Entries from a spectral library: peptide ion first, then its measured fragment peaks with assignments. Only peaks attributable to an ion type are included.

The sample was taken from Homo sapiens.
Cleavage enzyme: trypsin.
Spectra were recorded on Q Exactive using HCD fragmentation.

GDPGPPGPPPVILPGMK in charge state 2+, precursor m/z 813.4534
129.1040 0.24 (y1-18) / 130.0885 0.10 (y1-17) / 147.1157 0.21 (y1) / 432.2349 0.31 (y4) / 545.3149 0.07 (y5) / 650.3881 1.00 (y13(2+)) /
675.3218 0.08 (b8) / 727.4236 0.30 (y15(2+)) / 951.5559 0.09 (y9) / 1048.6410 0.17 (y10) / 1105.6278 0.10 (y11) / 1202.7024 0.29 (y12)
Reliability: 99%

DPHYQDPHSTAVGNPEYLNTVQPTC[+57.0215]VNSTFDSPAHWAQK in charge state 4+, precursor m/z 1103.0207
346.2136 0.15 (y3) / 350.1497 0.18 (b3) / 532.2921 0.24 (y4) / 544.2182 0.43 (int(HYQD)) / 617.3006 0.23 (int(PEYLN)) / 641.2766 0.86 (b5) /
669.3514 0.17 (y5) / 703.3193 0.28 (b13(2+)) / 756.3013 0.62 (b6) / 760.3483 0.29 (b14(2+)) / 837.4473 0.26 (y7) / 874.3903 0.23 (y15(2+)) /
924.4764 0.41 (y8) / 954.9272 0.25 (b17(2+)) / 964.4481 0.19 (y17-18(2+)) / 964.9172 0.15 (y17-17(2+)) / 973.4490 1.00 (y17(2+)) / 1011.4600 0.28 (b18(2+)) /
1028.4618 0.23 (y18-18(2+)) / 1028.9713 0.40 (y18-17(2+)) / 1037.4712 0.26 (y18(2+)) / 1039.4967 0.34 (y9) / 1110.5090 0.15 (b20-17(2+)) / 1111.5087 0.19 (y30(3+)) /
1137.5247 0.19 (y20(2+)) / 1186.5703 0.31 (y10) / 1194.5674 0.25 (y21(2+)) / 1287.5973 0.18 (y11) / 1348.6018 0.17 (b12) / 1405.6095 0.16 (b13) /
1488.6699 0.35 (y13) / 1519.6652 0.24 (b14) / 1587.7628 0.14 (y14) / 1945.8500 0.60 (y17)
Reliability: 99%

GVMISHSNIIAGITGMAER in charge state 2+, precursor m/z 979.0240
175.1202 0.36 (y1) / 288.1411 0.60 (b3) / 461.2419 0.22 (b9-18(2+)) / 625.3194 0.23 (b6) / 664.3066 0.25 (y6) / 712.3464 0.23 (b7) /
726.3793 0.23 (b15(2+)) / 735.3947 0.33 (y14(2+)) / 778.8946 0.22 (y15(2+)) / 826.3954 0.23 (b8) / 834.4233 0.58 (y8) / 905.4639 0.76 (y9) /
921.4800 0.42 (b9-18) / 939.4779 0.35 (b9) / 970.0026 0.38 (parent-18(2+)) / 970.4913 0.89 (parent-17(2+)) / 1018.5443 0.87 (y10) / 1052.5427 0.20 (b10) /
1245.6702 0.54 (y12) / 1332.7073 1.00 (y13) / 1469.7395 0.42 (y14) / 1556.7676 0.63 (y15)
Reliability: 90%